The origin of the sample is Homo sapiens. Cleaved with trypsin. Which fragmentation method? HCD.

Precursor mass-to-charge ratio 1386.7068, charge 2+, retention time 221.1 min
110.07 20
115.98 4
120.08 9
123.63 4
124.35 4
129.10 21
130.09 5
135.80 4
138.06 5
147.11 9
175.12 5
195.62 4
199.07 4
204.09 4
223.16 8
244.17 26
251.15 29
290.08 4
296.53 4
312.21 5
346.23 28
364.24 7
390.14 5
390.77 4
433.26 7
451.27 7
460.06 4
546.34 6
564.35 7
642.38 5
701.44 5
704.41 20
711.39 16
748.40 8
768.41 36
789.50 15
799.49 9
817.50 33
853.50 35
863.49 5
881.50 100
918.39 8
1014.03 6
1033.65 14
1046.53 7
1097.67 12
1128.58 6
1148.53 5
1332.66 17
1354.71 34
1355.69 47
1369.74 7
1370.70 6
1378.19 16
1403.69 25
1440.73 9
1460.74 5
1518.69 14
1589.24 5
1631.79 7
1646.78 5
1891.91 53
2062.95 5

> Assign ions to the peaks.
147.11 y_1+, 748.40 y_7+, 1332.66 y_13+, 1403.69 y_14+, 1518.69 y_15+, 1631.79 y_16+, 1891.91 y_18+, 251.15 b_2+, 364.24 b_3+, 451.27 b_4+, 564.35 b_5+, 711.39 b_6+, 768.41 b_7+, 881.50 b_8+, 1369.74 b_12+, 1440.73 b_13+, 129.10 y_1-H2O+, 130.09 y_1-NH3+, 346.23 b_3-H2O+, 433.26 b_4-H2O+, 546.34 b_5-H2O+, 704.41 b_7-CH4SO+, 817.50 b_8-CH4SO+, 863.49 b_8-H2O+, 223.16 a_2+, 853.50 a_8+, 1354.71 parent-CH4SO++, 1378.19 parent-NH3++, 390.14 int. ASC[Carbamidomethyl]A, 110.07 Imm-H

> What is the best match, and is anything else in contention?
HLLSLM[Oxidation]GIPYLDAPSEAEASC[Carbamidomethyl]AALVK
Probability: 99%

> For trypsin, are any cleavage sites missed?
No site was missed.

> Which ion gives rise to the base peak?
Peak at m/z 881.50, assigned b_8+: the first 8 residues (HLLSLMGI), charge 1+.

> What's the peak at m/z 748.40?
The peak at m/z 748.40 belongs to y_7+, i.e. the last 7 residues (SCAALVK), charge 1+.